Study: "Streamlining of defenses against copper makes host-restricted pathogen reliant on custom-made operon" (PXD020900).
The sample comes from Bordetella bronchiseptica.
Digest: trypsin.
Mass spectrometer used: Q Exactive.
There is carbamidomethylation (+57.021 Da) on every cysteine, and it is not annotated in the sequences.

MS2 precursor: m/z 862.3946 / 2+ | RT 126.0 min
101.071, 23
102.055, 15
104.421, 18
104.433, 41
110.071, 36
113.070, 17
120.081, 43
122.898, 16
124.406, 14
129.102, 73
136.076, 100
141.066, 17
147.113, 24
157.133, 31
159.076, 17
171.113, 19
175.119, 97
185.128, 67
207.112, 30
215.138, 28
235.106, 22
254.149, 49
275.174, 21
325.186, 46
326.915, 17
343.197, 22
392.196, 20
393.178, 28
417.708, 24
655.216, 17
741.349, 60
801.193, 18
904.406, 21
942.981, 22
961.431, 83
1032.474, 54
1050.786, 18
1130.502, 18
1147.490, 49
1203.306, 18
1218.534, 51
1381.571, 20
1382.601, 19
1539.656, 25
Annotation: {"y1": 175.119, "y7": 741.349, "y8": 904.406, "y9": 961.431, "y10": 1032.474, "y11": 1147.490, "y12": 1218.534, "y15": 1539.656, "b2": 185.128, "b4": 343.197, "b3-H2O": 254.149, "b4-H2O": 325.186, "a2": 157.133, "internal SA-H2O": 141.066, "internal SA": 159.076, "internal AY-CO": 207.112, "internal AY": 235.106, "internal SAYA": 393.178, "immonium Y": 136.076}
Rank 1: ALSAYAN(+0.98)AGYGTYGTSR
Estimated confidence: almost certain, 99%
Mods: deamidation on N7; Precursor mass error: -6.0 ppm; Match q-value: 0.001; Source protein: TonB-dependent vitamin B12 receptor (L490_4280, A0ABR4RIZ5); Residues: 150-166; Taxon: Bordetella bronchiseptica; Residues the ladder does not order: A1-L2, S3-A4, G11-S16